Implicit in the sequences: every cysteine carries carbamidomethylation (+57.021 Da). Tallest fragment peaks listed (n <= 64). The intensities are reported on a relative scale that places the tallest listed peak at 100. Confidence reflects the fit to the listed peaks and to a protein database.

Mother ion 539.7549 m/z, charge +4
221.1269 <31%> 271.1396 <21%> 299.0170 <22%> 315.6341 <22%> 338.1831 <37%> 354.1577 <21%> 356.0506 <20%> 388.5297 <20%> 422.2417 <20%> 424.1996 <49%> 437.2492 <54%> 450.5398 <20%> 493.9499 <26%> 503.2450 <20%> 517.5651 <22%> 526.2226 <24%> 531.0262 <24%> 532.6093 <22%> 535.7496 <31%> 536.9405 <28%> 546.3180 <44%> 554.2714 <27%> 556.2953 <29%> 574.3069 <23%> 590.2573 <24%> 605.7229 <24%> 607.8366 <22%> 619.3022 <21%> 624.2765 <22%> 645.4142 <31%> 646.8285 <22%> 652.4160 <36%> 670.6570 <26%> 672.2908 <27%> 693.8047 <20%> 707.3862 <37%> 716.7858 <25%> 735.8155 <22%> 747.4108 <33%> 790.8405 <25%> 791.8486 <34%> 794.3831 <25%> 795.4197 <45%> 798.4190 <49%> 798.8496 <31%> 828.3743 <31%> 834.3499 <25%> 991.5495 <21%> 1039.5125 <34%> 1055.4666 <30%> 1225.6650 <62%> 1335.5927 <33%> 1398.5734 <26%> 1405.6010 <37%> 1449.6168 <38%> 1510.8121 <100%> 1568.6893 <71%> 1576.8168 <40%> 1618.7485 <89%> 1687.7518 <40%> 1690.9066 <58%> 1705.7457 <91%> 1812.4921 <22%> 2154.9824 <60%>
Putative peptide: HTVVHLACM[+15.9949]CHSFHYIK [fairly confident, 90%]
Formula: C95H142N28O24S3 | Precursor mass error: -0.4 ppm | Matched intensity: 16% | Cleavages seen: 6 of 16 | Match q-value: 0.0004 | Measured neutral mass: 2154.990 Da
Annotated peaks: 707.3862 y5, 1398.5734 y10, 791.8486 y12^2 +LA, 338.1831 b3 +HTV, 437.2492 b4 +V, 574.3069 b5 +H, 1449.6168 b12, 798.8496 b13^2 +F, 556.2953 b5-H2O, 546.3180 a5

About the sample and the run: Sampled organism(s): Mus musculus. Digestion enzyme: trypsin. The mass spectrometer was timsTOF Pro. The peak lists were processed by MaxQuant, which moves fragments of known charge to their 1+ m/z.